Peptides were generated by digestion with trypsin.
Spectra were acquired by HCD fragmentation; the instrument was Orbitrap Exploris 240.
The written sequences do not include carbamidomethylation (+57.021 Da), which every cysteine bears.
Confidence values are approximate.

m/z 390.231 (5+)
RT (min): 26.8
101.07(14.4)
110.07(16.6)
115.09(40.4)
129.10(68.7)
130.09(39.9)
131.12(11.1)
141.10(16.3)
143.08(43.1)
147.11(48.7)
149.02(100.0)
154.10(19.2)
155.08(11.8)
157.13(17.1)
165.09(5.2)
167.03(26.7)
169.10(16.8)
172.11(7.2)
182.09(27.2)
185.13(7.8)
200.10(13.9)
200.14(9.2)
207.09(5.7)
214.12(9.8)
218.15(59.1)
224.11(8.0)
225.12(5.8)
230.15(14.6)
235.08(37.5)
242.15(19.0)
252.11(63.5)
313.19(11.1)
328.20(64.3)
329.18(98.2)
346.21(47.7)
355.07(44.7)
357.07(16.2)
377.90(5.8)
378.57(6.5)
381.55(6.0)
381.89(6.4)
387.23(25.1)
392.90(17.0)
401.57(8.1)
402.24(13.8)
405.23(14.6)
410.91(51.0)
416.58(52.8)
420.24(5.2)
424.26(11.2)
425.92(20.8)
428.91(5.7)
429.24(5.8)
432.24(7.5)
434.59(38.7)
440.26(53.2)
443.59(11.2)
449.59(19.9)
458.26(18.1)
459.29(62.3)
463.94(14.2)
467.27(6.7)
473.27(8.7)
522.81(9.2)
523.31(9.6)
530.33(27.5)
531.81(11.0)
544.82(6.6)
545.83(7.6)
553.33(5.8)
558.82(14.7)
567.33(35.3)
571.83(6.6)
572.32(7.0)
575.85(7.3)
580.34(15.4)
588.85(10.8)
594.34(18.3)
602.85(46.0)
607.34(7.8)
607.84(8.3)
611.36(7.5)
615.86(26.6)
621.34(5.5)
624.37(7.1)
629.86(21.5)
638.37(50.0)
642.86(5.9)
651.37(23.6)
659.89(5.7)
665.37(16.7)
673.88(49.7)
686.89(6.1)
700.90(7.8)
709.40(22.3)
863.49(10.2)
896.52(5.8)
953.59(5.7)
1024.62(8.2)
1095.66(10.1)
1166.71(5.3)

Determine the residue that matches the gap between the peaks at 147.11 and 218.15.
Difference 71.04, in line with alanine (A) (residue mass 71.04).

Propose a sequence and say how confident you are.
NHKLRVDKAAAAAAALQAK 99%

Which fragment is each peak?
101.07 [imm. Q]; 110.07 [imm. H]; 115.09 [internal-AA-CO]; 129.10 [y1-H2O]; 130.09 [y1-NH3]; 143.08 [internal-AA]; 147.11 [y1]; 157.13 [internal-AL-CO]; 165.09 [y3-NH3++]; 172.11 [internal-QA-CO]; 182.09 [b3-NH3++]; 185.13 [internal-AL]; 200.10 [internal-QA]; 200.14 [y2-H2O]; 214.12 [internal-AAA]; 218.15 [y2]; 224.11 [a2]; 230.15 [y4++]; 235.08 [b2-NH3]; 242.15 [internal-LQ]; 252.11 [b2]; 313.19 [internal-ALQ]; 328.20 [y3-H2O]; 329.18 [y3-NH3]; 346.21 [y3]; 402.24 [b11+++]; 425.92 [b12+++]; 432.24 [b7++]; 449.59 [b13+++]; 459.29 [y4]; 473.27 [b14+++]; 522.81 [b9-H2O++]; 523.31 [b9-H2O++ isotope]; 530.33 [y5]; 531.81 [b9++]; 558.82 [b10-NH3++]; 567.33 [b10++]; 594.34 [b11-NH3++]; 602.85 [b11++]; 629.86 [b12-NH3++]; 638.37 [b12++]; 665.37 [b13-NH3++]; 673.88 [b13++]; 700.90 [b14-NH3++]; 709.40 [b14++]; 863.49 [b7]